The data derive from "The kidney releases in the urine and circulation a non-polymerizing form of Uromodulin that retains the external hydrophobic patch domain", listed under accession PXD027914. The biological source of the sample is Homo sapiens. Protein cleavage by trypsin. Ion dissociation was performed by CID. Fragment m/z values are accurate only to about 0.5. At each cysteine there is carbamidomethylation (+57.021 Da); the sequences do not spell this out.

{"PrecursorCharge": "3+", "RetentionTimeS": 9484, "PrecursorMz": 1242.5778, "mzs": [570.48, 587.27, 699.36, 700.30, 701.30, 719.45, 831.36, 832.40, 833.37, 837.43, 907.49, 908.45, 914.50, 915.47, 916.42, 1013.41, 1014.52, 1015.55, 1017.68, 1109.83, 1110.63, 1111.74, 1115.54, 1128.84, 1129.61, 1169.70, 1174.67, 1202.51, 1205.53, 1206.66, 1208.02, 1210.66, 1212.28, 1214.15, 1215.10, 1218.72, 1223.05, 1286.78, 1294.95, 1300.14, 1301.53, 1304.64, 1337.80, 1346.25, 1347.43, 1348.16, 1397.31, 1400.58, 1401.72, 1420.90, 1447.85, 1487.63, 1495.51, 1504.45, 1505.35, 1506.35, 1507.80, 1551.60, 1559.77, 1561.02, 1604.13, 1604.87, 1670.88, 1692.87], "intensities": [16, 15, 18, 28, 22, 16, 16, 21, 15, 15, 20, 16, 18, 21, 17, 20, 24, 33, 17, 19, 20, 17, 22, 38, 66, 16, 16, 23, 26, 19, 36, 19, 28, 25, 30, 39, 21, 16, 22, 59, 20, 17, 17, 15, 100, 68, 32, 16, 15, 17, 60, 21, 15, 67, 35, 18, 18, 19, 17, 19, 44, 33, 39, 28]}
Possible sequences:
1) YFAHSILTVSEEEWN[Deamidated]TGETYTCVVAHEALPN[Deamidated]R | moderate
Annotation: 700.30 [y6] | 837.43 [y7] | 1017.68 [y18(2+)] | 1110.63 [y19(2+)] | 1347.43 [y23(2+)] | 1397.31 [y24(2+)] | 1447.85 [y25(2+)] | 1504.45 [y26(2+)] | 1561.02 [y27(2+)] | 1604.13 [y28(2+)] | 719.45 [b6] | 832.40 [b7] | 1692.87 [b14] | 915.47 [b8-H2O] | 1014.52 [b9-H2O] | 1301.53 [b22-H2O(2+)] | 1400.58 [b24-H2O(2+)]